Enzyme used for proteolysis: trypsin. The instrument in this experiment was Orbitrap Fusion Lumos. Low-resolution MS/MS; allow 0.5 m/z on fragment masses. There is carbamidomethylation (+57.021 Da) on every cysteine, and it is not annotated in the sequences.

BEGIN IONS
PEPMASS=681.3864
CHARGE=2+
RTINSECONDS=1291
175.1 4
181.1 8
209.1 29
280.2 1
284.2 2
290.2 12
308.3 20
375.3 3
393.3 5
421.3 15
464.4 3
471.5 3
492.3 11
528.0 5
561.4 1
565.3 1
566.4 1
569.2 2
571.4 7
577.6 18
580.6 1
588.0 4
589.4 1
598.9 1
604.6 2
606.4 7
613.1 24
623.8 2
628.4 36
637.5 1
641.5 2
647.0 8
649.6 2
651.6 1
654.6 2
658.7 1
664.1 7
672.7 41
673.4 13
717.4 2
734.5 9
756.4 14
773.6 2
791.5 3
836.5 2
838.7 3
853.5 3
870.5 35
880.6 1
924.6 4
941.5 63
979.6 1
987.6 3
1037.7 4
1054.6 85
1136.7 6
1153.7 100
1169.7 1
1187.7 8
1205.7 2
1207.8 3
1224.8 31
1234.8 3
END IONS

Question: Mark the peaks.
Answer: 175.1 y1, 375.3 y3, 571.4 y5, 628.4 y6, 756.4 y7, 870.5 y8, 941.5 y9, 471.5 y9^2, 1054.6 y10, 528.0 y10^2, 1153.7 y11, 577.6 y11^2, 1224.8 y12, 613.1 y12^2, 209.1 b2, 308.3 b3, 421.3 b4, 492.3 b5, 606.4 b6, 734.5 b7, 791.5 b8, 987.6 b10, 1187.7 b12, 853.5 y8-17, 924.6 y9-17, 1037.7 y10-17, 1136.7 y11-17, 1207.8 y12-17, 290.2 b3-18, 1169.7 b12-18, 181.1 a2, 393.3 a4, 464.4 a5, 672.7 precursor-18^2

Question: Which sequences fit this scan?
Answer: HAVLANKGPVAER, probability 99%